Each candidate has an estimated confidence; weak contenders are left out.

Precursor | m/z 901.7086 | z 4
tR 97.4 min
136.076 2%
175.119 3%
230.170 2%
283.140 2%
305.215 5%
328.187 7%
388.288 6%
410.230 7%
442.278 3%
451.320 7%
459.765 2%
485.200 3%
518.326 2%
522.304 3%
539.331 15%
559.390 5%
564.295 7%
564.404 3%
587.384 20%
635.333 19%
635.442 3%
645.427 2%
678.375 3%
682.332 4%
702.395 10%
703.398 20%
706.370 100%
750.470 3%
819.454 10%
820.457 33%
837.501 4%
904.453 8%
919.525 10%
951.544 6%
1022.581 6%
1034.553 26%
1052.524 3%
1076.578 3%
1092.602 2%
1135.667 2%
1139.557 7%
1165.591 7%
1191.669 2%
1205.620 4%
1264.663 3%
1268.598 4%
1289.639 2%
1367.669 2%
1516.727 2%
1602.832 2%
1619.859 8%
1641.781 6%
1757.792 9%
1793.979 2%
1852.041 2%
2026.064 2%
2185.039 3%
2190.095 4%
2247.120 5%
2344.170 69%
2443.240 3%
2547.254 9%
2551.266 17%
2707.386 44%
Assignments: 175.119 y1 | 442.278 y4 | 539.331 y5 | 702.395 y6 | 904.453 y8 | 1052.524 y26^3+ | 564.295 b3 | 635.333 b4 | 706.370 b5 | 819.454 b6 | 522.304 y5-NH3 | 678.375 a5 | 328.187 internal IVD | 587.384 internal PGK(tmtpro) | 136.076 Imm-Y | 305.215 tag ion
Possible sequences:
* (tmtpro)-SGDAAIVDMVPGK(tmtpro)PMC(cam)VESFSDYPPLGR (confidence 90%)
Molecular formula: C146[13C]14H253N35[15N]4O48S3
Precursor mass error: -0.4 ppm
Explained intensity: 36%
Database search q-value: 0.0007

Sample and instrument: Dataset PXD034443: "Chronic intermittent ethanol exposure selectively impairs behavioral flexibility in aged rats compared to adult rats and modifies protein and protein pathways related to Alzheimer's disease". Source organism: Rattus norvegicus. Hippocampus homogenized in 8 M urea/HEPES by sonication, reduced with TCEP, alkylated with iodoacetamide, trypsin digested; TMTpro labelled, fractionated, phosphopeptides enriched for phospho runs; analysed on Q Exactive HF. Sample conditions: material: hippocampus; time: young adult (8 weeks old at start); tmt mix: ethanol gavage and water gavage rats; fraction: 2. The peptides come from proteins digested with trypsin. Instrument | Q Exactive HF.